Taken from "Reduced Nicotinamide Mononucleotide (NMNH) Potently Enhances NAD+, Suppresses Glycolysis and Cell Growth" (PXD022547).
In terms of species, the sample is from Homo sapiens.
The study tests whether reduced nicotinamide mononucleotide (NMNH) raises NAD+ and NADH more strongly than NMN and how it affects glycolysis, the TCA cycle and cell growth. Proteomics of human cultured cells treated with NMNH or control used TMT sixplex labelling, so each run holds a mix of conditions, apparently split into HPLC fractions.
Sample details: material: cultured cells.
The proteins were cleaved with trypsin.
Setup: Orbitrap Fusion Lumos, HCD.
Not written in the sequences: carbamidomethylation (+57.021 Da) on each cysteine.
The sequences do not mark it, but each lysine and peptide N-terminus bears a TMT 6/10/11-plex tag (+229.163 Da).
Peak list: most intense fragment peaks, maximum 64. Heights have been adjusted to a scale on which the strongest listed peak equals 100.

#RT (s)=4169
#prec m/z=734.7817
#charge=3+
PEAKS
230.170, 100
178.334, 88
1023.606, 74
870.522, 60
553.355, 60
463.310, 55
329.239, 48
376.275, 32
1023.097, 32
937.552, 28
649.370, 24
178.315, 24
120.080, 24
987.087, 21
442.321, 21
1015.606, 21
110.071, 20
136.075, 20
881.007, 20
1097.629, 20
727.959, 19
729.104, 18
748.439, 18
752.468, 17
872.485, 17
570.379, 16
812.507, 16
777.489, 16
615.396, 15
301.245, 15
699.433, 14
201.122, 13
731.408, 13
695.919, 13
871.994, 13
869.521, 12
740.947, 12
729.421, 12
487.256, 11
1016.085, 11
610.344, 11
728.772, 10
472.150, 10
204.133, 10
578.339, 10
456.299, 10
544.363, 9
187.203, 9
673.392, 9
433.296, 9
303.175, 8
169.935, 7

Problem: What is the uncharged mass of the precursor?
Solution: Evaluating 3 × (m/z − 1.00728) gives 2201.323 Da.

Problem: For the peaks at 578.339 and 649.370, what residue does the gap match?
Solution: The separation is 71.031, consistent with alanine (A) at residue mass 71.037.

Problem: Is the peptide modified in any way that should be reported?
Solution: No.

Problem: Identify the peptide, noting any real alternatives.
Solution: VIQELGLDKVADSK
Conf.: firm, 99%

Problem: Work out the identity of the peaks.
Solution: tag ion 230.170, a1 301.245, b1 329.239, y1 376.275, b2 442.321, y2 463.310, y6(2+) 553.355, b3 570.379, y3 578.339, y4 649.370, y9(2+) 695.919, b4 699.433, b9(2+) 727.959, precursor-H2O(3+) 728.772, precursor-NH3(3+) 729.104, y5-NH3 731.408, y5 748.439, y10(2+) 752.468, b10(2+) 777.489, b5 812.507, b6 869.521, b12(2+) 870.522, y12-H2O(2+) 871.994, y12-NH3(2+) 872.485, y12(2+) 881.007, y13(2+) 937.552, b8 1097.629

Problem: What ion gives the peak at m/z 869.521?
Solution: You are looking at b6 at m/z 869.521, which corresponds to the first 6 residues (VIQELG), charge 1+.